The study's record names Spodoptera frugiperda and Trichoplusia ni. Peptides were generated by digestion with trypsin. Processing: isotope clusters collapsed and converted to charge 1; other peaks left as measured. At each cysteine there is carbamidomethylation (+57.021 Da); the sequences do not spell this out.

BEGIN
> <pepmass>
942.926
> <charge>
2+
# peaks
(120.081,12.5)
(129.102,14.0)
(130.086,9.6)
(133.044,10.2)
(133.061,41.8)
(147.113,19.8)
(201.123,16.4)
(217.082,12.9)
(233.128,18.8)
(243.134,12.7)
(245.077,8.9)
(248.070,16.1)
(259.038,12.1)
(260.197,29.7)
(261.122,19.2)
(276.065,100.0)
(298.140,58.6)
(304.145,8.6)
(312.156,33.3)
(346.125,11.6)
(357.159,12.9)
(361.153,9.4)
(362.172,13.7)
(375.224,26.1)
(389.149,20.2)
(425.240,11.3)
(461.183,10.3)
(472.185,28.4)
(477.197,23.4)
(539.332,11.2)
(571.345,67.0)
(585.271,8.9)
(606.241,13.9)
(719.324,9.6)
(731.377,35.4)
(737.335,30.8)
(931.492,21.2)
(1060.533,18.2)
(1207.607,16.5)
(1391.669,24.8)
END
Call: DCLSW(+15.99)FESICPVDLK
Estimated confidence: more likely than not
Next best: -
Measured neutral mass: 1883.837 Da
Peak assignments: {"120.081": "imm(F)", "129.102": "y1-H2O", "130.086": "y1-NH3", "133.044": "imm(C(cam))", "147.113": "y1", "201.123": "internal LS", "217.082": "internal ES", "248.070": "a2", "260.197": "y2", "276.065": "b2", "312.156": "internal PVD", "357.159": "internal CPV", "361.153": "a3", "375.224": "y3", "389.149": "b3", "425.240": "internal PVDL", "472.185": "internal CPVD", "571.345": "y5", "731.377": "y6", "931.492": "y8", "1060.533": "y9", "1207.607": "y10", "1391.669": "y11-H2O"}